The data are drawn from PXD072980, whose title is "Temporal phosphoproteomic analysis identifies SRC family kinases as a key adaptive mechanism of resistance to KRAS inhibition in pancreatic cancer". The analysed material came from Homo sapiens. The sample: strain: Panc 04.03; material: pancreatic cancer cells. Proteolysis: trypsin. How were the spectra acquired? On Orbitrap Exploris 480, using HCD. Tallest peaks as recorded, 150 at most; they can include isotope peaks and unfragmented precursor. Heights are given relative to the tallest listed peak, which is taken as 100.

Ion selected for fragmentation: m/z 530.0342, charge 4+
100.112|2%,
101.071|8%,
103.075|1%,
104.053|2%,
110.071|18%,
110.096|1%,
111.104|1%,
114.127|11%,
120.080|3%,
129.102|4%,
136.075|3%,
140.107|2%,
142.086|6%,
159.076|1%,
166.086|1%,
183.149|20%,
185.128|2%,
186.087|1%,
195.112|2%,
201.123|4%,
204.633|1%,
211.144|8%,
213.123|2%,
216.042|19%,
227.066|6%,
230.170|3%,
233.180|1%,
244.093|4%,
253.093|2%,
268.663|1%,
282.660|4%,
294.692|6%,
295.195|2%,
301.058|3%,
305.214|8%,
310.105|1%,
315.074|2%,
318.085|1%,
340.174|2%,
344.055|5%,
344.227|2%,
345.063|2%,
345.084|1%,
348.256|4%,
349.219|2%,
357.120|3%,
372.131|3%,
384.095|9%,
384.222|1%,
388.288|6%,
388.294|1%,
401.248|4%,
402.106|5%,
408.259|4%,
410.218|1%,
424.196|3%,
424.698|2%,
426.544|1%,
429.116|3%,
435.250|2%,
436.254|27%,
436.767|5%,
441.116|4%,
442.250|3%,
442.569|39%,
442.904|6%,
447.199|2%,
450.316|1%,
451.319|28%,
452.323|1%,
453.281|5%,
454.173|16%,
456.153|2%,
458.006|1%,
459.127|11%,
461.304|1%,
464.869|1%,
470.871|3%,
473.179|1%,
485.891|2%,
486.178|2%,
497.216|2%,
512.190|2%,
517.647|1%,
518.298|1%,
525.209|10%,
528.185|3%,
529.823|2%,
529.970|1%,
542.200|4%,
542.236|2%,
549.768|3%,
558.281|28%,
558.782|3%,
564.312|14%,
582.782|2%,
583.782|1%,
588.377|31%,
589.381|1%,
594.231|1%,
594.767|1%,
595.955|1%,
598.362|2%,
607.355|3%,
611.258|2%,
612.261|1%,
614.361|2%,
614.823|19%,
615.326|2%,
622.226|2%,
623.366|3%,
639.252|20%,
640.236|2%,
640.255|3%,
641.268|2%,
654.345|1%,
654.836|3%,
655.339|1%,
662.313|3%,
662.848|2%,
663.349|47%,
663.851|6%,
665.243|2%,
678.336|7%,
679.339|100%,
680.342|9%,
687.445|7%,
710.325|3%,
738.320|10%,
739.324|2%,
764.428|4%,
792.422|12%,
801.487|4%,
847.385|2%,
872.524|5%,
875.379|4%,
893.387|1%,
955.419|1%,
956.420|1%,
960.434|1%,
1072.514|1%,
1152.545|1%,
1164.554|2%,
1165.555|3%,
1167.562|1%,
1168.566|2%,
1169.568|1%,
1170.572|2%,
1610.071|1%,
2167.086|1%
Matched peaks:
  451.319 y1 +K[TMTpro]
  588.377 y2 +H
  294.692 y2^2+
  687.445 y3 +V
  344.227 y3^2+
  801.487 y4 +N
  401.248 y4^2+
  872.524 y5 +A
  436.767 y5^2+
  558.281 y6^2+ +Y[Phospho]
  614.823 y7^2+ +I
  410.218 y7^3+
  663.349 y8^2+ +P
  442.569 y8^3+
  436.254 b1 +[TMTpro]-M
  564.312 b2 +Q
  679.339 b3 +D
  792.422 b4 +I
  549.768 y6-NH3^2+
  654.836 y8-NH3^2+
  662.313 b3-NH3
  408.259 a1
  764.428 a4
  183.149 internal IP-CO
  186.087 internal AN
  211.144 internal IP
  244.093 internal QD
  315.074 internal Y[Phospho]A
  357.120 internal IY[Phospho]
  429.116 internal Y[Phospho]AN
  454.173 internal PIY[Phospho]
  525.209 internal PIY[Phospho]A
  528.185 internal Y[Phospho]ANV
  542.200 internal IY[Phospho]AN
  639.252 internal PIY[Phospho]AN
  738.320 internal PIY[Phospho]ANV
  101.071 imm Q
  104.053 imm M
  110.071 imm H
  136.075 imm Y
  216.042 imm Y(ph)
  305.214 intact tag
  295.195 y2^2+ iso1
  442.904 y8^3+ iso1
  452.323 y1 iso1
  558.782 y6^2+ iso1
  589.381 y2 iso1
  615.326 y7^2+ iso1
  640.255 internal PIY[Phospho]AN iso1
  655.339 y8-NH3^2+ iso1
  663.851 y8^2+ iso1
  680.342 b3 iso1
  739.324 internal PIY[Phospho]ANV iso1
Peptide call: [TMTpro]-MQDIPIY[Phospho]ANVHK[TMTpro]
Reliability: high
Calculated mass: 2116.1037 Da | Cleavages seen: 11 of 11 | Protein match: Arf-GAP with Rho-GAP domain, ANK repeat and PH domain-containing protein 2 (ARAP2, Q8WZ64) | Position in protein: 71-82 | Precursor neutral mass: 2116.108 Da | Stretches of unproven order: none